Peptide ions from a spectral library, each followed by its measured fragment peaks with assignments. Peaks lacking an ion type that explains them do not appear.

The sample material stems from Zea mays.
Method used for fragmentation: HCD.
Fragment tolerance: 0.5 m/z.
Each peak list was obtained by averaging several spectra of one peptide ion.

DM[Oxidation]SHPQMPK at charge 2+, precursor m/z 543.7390
	(129.12,712) "y_1-H2O"
	(147.09,350) "y_1"
	(226.14,462) "y_2-H2O"
	(235.02,187) "a_2"
	(244.14,768) "y_2"
	(263.00,260) "b_2"
	(357.12,497) "y_3-H2O"
	(369.10,262) "y_6^2"
	(375.16,247) "y_3"
	(487.05,370) "b_4"
	(600.22,999) "y_5"
	(601.22,353) "y_5 13C"
	(712.27,166) "b_6"
	(737.38,155) "y_6"
	(824.46,264) "y_7"
	(843.29,256) "b_7"
Reliability: almost certain

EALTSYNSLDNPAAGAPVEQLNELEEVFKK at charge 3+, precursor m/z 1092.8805
	(173.08,307) "a_2"
	(183.11,289) "b_2-H2O"
	(201.08,674) "b_2"
	(314.26,232) "b_3"
	(397.30,495) "b_4-H2O"
	(422.34,351) "y_3"
	(484.27,258) "b_5-H2O"
	(650.57,295) "y_5"
	(779.52,320) "y_6"
	(851.83,999) "y_14^2"
	(892.62,331) "y_7"
	(915.74,300) "y_16^2"
	(951.36,332) "y_17^2 or b_19^2"
	(1034.95,470) "y_19^2"
	(1135.70,515) "y_9"
	(1248.76,355) "y_10"
	(1249.87,464) "y_23^2 or b_24^2"
	(1307.03,362) "y_24^2"
	(1376.85,248) "y_11"
	(1432.16,294) "y_26^2"
	(1505.81,219) "y_12"
	(1506.96,253) "y_12 13C"
	(1702.00,805) "y_14"
	(1830.03,293) "y_16"
Reliability: almost certain